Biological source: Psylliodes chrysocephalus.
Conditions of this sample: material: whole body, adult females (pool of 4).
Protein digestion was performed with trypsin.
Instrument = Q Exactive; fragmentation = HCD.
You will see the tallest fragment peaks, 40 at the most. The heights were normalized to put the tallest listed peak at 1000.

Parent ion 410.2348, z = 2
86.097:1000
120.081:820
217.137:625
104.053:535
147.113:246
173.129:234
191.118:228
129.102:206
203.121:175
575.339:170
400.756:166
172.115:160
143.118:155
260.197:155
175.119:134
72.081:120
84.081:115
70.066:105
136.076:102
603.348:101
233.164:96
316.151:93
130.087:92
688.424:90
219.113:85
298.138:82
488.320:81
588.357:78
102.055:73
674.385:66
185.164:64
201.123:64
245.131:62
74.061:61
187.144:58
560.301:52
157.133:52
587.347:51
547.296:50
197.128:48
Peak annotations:
* 84.081 = imm K-NH3
* 86.097 = imm L/I
* 104.053 = imm M
* 129.102 = y1-H2O
* 130.087 = y1-NH3
* 147.113 = y1
* 173.129 = internal-SI-CO
* 201.123 = internal-SI
* 217.137 = a2
* 245.131 = b2
* 260.197 = y2
* 298.138 = internal-IDS-H2O
* 316.151 = internal-IDS
* 575.339 = y5
* 688.424 = y6
Proposed peptide: MIDSILK
Estimated confidence: 98%
Modifications: none
Molecular formula: C36H66N8O11S
Monoisotopic mass: 818.4572 Da
Error: -2.6 ppm
Bond coverage: 4 of 6
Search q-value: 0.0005
Organism: Psylliodes chrysocephalus